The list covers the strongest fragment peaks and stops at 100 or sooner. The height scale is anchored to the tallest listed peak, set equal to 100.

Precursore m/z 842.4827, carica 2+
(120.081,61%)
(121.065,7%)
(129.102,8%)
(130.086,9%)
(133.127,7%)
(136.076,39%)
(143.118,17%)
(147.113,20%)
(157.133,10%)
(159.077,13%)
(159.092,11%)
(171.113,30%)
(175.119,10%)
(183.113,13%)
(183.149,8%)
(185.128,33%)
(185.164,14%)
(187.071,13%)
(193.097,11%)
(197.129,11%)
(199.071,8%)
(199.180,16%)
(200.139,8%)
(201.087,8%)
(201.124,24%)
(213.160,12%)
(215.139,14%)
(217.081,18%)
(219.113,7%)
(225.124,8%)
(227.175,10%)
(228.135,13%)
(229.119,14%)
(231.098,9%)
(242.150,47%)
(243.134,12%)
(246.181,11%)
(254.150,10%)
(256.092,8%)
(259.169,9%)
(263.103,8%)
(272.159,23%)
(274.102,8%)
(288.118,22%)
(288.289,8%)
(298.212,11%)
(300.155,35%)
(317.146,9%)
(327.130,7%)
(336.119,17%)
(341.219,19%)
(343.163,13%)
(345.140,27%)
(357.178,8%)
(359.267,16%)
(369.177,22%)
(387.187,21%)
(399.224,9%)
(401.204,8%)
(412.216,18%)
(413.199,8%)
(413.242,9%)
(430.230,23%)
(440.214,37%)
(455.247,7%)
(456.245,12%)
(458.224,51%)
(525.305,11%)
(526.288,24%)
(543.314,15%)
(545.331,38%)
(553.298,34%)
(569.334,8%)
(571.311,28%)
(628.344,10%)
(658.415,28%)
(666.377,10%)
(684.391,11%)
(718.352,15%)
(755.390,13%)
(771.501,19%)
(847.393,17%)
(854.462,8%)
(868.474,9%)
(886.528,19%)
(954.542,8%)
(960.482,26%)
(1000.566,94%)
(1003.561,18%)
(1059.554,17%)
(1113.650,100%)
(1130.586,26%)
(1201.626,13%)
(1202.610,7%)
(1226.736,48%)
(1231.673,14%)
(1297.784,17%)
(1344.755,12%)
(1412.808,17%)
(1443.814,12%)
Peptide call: LGTDALINDILGELVK (prob. 99%)
Modifications: none
Molecular formula: C75H130N18O25
Error: +3.2 ppm
Explained intensity: 66%
Protein's organism: Homo sapiens
Measured neutral mass: 1682.951 Da
Order taken from the database: L1-G2, G12-E13
Annotated peaks: y1-H2O at 129.10; y1-NH3 at 130.09; a2 at 143.12; y1 at 147.11; AL-CO internal at 157.13; GT internal at 159.08; b2 at 171.11; AL internal at 185.13; LV-CO internal at 185.16; DA internal at 187.07; TD-H2O internal at 199.07; LI-CO internal at 199.18; IN-CO internal at 200.14; DI-CO internal at 201.12; LV internal at 213.16; EL-CO internal at 215.14; TD internal at 217.08; EL-H2O internal at 225.12; LI internal at 227.18; IN internal at 228.14; DI internal at 229.12; EL internal at 243.13; y2 at 246.18; b3-H2O at 254.15; GTD-H2O internal at 256.09; b3 at 272.16; GTD internal at 274.10; TDA internal at 288.12; ALI internal at 298.21; DAL internal at 300.16; LIN internal at 341.22; IND internal at 343.16; GTDA internal at 345.14; y3 at 359.27; b4-H2O at 369.18; b4 at 387.19; DILG internal at 399.22; TDAL internal at 401.20; DALI internal at 413.24; a5 at 430.23; b5-H2O at 440.21; LIND internal at 456.25; b5 at 458.22; a6 at 543.31; y5 at 545.33; b6-H2O at 553.30; b6 at 571.31; y6 at 658.42; b7-H2O at 666.38; b7 at 684.39; y7 at 771.50; y8 at 886.53; y9 at 1000.57; y10 at 1113.65; y11 at 1226.74; y12 at 1297.78; y13 at 1412.81

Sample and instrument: The biological material was derived from Homo sapiens. Sample details: strain: RPE-1; material: cells; time: 2 h chase. Peptides were produced with trypsin as the protease. The fragments were produced by HCD.